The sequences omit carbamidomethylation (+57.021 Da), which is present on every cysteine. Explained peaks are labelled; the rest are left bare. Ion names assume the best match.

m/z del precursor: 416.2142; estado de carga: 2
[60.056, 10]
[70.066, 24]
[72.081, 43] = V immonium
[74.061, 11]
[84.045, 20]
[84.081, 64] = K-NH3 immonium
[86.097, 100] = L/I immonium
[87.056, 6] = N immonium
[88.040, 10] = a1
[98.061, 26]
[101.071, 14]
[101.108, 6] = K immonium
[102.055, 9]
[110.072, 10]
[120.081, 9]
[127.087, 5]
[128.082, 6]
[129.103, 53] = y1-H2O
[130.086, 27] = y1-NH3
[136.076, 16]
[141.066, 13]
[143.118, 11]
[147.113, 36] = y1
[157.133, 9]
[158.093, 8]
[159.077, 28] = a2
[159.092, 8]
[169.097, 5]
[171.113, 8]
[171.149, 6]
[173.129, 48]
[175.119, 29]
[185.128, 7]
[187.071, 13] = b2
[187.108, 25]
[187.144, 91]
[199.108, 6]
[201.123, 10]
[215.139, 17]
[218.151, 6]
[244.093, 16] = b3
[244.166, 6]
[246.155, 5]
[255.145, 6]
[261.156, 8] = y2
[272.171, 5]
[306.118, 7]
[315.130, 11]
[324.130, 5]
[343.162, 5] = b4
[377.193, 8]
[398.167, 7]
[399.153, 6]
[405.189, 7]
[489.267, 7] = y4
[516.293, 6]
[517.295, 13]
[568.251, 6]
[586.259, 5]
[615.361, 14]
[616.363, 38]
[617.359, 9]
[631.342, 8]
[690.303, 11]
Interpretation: DAGVLDNK - good
Monoisotopic mass: 830.4134 Da
Error: +0.5 ppm
Explained intensity: 39%
Precursor neutral mass: 830.414 Da
Order not shown by the fragments: D1-A2, L5-D6

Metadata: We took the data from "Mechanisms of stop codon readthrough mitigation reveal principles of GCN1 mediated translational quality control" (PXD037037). Species listed for the study: Caenorhabditis elegans and Homo sapiens. Proteins were cut into peptides with trypsin. Peptides were fragmented with HCD and the spectra were recorded on Q Exactive HF.